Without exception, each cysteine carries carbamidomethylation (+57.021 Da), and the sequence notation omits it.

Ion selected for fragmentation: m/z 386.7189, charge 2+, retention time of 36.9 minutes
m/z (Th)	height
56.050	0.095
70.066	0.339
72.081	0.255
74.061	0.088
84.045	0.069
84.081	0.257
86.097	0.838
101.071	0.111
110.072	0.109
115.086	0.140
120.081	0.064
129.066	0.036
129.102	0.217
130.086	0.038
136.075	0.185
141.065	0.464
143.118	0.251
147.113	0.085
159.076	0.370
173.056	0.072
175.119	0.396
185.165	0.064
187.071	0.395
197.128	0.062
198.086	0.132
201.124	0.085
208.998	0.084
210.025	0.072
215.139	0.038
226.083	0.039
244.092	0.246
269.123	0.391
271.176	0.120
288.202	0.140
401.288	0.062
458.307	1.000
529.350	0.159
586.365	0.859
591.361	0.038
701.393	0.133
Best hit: ADGAGLLR
Confidence in the match: confident
Modifications: none | Protein match: Beta-lactamase/prolyl oligopeptidase (RAM_17630, A0A9R0NWM5) | Position in protein: 157-164 | Organism: Amycolatopsis mediterranei | Precursor neutral mass: 771.423 Da | Order taken from the database: none
Fragment matches:
- Imm-L/I, 86.097
- int(GA-CO), 101.071
- int(GA), 129.066
- a2, 159.076
- int(DG), 173.056
- y1, 175.119
- b2, 187.071
- b3-H2O, 226.083
- b3, 244.092
- y2-NH3, 271.176
- y2, 288.202
- y3, 401.288
- y4, 458.307
- y5, 529.350
- y6, 586.365
- y7, 701.393

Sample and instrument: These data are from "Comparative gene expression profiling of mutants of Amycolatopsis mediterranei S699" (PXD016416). Derived from Amycolatopsis mediterranei S699. Sample conditions: material: cells. The digest was prepared with trypsin. The mass spectrometer was Q Exactive.